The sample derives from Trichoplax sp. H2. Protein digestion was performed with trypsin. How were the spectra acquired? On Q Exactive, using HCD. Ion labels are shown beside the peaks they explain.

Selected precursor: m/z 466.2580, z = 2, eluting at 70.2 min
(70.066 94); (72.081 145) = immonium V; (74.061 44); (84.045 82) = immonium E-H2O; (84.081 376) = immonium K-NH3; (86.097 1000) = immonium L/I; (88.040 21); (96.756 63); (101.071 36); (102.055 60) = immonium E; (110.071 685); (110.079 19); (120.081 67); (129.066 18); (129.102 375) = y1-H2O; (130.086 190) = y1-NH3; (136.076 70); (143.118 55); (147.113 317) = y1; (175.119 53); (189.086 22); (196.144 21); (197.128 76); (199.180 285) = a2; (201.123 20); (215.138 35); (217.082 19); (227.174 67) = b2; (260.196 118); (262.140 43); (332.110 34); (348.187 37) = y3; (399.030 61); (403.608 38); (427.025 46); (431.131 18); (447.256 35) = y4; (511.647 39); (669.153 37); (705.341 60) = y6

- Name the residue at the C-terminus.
  It is lysine (K).

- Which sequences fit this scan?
  LLEEVNSK [0.95]

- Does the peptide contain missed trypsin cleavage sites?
  The peptide contains none.

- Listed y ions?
  y1, y3, y4 and y6.

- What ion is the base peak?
  Assignment for m/z 86.097: immonium L/I, i.e. the immonium ion of leucine or isoleucine.

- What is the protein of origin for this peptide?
  Programmed cell death protein 5 (TRIADDRAFT_55528, B3RV51, Trichoplax adhaerens), residues 128 to 135.